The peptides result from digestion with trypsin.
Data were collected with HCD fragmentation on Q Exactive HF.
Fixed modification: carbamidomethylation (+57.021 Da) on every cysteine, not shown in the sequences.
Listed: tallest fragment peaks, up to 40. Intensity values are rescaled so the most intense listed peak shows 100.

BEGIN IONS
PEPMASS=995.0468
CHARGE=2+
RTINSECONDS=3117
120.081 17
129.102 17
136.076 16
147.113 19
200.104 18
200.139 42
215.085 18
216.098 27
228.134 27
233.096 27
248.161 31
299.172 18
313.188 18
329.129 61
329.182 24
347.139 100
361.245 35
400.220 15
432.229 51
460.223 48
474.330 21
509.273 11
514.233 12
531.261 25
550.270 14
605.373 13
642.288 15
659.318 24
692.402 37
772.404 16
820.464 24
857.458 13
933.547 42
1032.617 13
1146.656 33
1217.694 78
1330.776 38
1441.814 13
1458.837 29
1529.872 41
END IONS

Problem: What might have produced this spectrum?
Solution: MTNIAQIANVLQSMILTK [confident]

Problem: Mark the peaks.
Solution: 129.102 y1-H2O, 147.113 y1, 200.104 AQ internal, 200.139 NI-CO internal, 215.085 b2-H2O, 216.098 TN internal, 228.134 NI internal, 233.096 b2, 248.161 y2, 299.172 NIA internal, 313.188 IAQ internal, 329.129 b3-H2O, 329.182 TNI internal, 347.139 b3, 361.245 y3, 400.220 TNIA internal, 432.229 a4, 460.223 b4, 474.330 y4, 514.233 b5-NH3, 531.261 b5, 605.373 y5, 642.288 b6-NH3, 659.318 b6, 692.402 y6, 772.404 b7, 820.464 y7, 933.547 y8, 1032.617 y9, 1146.656 y10, 1217.694 y11, 1330.776 y12, 1441.814 y13-NH3, 1458.837 y13, 1529.872 y14

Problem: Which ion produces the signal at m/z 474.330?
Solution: m/z 474.330 corresponds to y4, i.e. the last 4 residues (ILTK), charge 1+.

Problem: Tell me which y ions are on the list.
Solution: y1, y2, y3, y4, y5, y6, y7, y8, y9, y10, y11, y12, y13 and y14.